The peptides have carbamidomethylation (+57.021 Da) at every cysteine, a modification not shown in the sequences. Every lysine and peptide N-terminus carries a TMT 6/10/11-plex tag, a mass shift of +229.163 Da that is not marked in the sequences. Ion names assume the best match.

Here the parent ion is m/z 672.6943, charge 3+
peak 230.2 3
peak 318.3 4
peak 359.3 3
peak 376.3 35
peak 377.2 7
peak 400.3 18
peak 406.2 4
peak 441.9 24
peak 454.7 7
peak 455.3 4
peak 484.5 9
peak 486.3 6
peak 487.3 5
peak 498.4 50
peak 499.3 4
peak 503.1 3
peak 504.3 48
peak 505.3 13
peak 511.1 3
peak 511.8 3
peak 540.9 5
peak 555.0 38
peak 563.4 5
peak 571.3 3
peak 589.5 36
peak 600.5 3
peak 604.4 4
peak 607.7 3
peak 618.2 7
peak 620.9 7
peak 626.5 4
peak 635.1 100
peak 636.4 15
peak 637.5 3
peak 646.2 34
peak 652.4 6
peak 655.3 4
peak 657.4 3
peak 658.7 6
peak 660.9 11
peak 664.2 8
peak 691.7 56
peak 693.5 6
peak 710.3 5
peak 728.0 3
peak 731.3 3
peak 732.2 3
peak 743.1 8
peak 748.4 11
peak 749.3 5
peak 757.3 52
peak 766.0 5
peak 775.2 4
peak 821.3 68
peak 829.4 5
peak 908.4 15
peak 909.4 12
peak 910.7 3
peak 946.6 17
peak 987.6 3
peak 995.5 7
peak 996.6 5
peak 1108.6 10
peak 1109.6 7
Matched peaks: 376.3: y1 | 504.3: y2 | 748.4: y4 | 908.4: y5 | 454.7: y5++ | 441.9: b6++ | 995.5: b7 | 498.4: b7++ | 1108.6: b8 | 555.0: b8++ | 691.7: b10++ | 757.3: b11++ | 821.3: b12++ | 486.3: y2-H2O | 635.1: b9++ or y3 | 377.2: y1 iso1 | 505.3: y2 iso1 | 749.3: y4 iso1 | 996.6: b7 iso1 | 1109.6: b8 iso1
Proposed peptide: GHEEEALICLMQK, probability 99%
Molecular formula: C81[13C]8H148N20[15N]2O26S2
Explained intensity: 65%
From protein: Transcription elongation factor SPT5 (PAPYR_9632, A0ABQ8U7U9)
Protein positions: 117-129
Observed mass: 2015.061 Da

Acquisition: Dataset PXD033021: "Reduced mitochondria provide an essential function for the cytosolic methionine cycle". Sample from Paratrimastix pyriformis. Conditions of this sample: material: cells; tmt channels: differential centrifugation subcellular fractions (LOPIT). The protease used was trypsin. Instrument: Orbitrap Fusion; fragmentation: CID. The fragment scans are low resolution (about ±0.5 m/z).